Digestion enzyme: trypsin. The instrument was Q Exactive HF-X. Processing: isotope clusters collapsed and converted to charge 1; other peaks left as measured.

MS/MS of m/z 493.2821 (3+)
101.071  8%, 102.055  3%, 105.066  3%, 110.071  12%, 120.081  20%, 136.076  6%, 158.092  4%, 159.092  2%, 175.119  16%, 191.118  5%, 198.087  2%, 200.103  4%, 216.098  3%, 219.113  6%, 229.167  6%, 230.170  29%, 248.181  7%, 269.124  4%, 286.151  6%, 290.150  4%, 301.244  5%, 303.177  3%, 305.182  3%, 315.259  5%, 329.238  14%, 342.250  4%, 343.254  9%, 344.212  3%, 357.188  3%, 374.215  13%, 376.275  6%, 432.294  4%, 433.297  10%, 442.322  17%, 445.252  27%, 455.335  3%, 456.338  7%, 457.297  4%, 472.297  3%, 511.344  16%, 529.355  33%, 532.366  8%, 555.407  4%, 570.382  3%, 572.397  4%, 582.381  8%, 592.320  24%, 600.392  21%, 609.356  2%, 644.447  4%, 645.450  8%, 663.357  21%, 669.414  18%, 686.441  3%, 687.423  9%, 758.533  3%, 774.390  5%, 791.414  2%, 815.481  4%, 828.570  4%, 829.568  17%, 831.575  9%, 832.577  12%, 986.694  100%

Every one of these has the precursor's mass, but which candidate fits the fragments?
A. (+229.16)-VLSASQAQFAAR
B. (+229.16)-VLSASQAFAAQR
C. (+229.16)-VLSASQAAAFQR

Option: B; peptide: (+229.16)-VLSASQAFAAQR. Matched b and y ion counts: 10 for A, 13 for B and 11 for C.

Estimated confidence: 0.99
Marked peaks: 529.355 [b3], 230.170 [tag ion], 445.252 [y4], 592.320 [y5], 600.392 [b4], 663.357 [y6], 120.081 [Imm-F], 669.414 [b5-H2O], 442.322 [b2], 511.344 [b3-H2O], 175.119 [y1], 329.238 [b1], 374.215 [y3], 687.423 [b5], 101.071 [Imm-Q], 582.381 [b4-H2O], 286.151 [y2-NH3], 219.113 [int AF], 301.244 [a1], 191.118 [int AF-CO], 774.390 [y7-NH3], 815.481 [b6], 572.397 [a4], 200.103 [int QA], 290.150 [int AFA], 158.092 [y1-NH3], 216.098 [int SQ], 357.188 [y3-NH3], 303.177 [y2], 198.087 [int SQ-H2O], 791.414 [y7]